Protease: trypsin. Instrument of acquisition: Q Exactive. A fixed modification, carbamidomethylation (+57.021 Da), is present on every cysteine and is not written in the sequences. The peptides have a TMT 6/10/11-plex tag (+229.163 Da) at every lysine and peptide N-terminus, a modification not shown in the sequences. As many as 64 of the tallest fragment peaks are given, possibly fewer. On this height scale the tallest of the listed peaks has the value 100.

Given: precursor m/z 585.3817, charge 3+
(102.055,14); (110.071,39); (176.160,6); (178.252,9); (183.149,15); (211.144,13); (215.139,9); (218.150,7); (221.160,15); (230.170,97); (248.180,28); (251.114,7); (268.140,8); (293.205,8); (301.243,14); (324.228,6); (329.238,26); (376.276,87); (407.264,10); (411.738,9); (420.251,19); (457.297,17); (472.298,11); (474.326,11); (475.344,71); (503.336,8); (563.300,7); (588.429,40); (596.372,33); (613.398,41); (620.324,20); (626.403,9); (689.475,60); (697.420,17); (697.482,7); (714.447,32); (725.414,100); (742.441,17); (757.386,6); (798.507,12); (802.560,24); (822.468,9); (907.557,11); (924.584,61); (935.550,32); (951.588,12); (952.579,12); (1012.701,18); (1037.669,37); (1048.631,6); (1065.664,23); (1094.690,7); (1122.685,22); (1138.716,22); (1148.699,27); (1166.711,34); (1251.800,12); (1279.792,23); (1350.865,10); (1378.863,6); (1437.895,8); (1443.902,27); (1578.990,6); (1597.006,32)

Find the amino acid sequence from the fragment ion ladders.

At charge 3+, a precursor m/z of 585.3817 gives a neutral mass of 1753.123 Da.

Here is the y series, read from the C-terminus and starting from water plus a proton (19.018):
y1 376.276: +357.258 = K(+229.16)
y2 475.344: +99.068 = V
y3 588.429: +113.085 = L/I
y4 689.475: +101.046 = T
y5 802.560: +113.085 = L/I
y7 1012.701: +210.141 = a gap consistent with L/I + P
Mass difference, last y ion to MH+: 741.43 = unidentified residues

Stepping through the b ions from the N-terminus, beginning from a proton (1.007):
b1 329.238: +328.231 = V with the terminal +229.16
b2 457.297: +128.059 = Q
b3 613.398: +156.101 = R
b4 742.441: +129.043 = E
b6 952.579: +210.138 = a gap consistent with L/I + P
b7 1065.664: +113.085 = L/I
b8 1166.711: +101.047 = T
b9 1279.792: +113.081 = L/I
b10 1378.863: +99.071 = V
From the final b ion to the whole peptide (MH+ minus water): 357.26 = K(+229.16)

From these steps alone: VQRE[210.138]LTLVK. Each L may be isoleucine.

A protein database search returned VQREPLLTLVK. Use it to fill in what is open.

PL weighs 210.137, for the gap of 210.138.
Calculated mass 1753.123 Da; observed 1753.123 Da.

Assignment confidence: 0.99
Peak identities:
102.055	imm E
183.149	int. PL-CO
211.144	int. PL
215.139	int. LT
230.170	intact tag
301.243	a1
324.228	int. PLL
329.238	b1
376.276	y1
411.738	b5-NH3 2+
420.251	b5 2+
457.297	b2
475.344	y2
588.429	y3
596.372	b3-NH3
613.398	b3
689.475	y4
714.447	a4
725.414	b4-NH3
742.441	b4
802.560	y5
822.468	b5-NH3
924.584	a6
935.550	b6-NH3
952.579	b6
1012.701	y7
1037.669	a7
1048.631	b7-NH3
1065.664	b7
1138.716	a8
1148.699	b8-H2O
1166.711	b8
1251.800	a9
1279.792	b9
1350.865	a10
1378.863	b10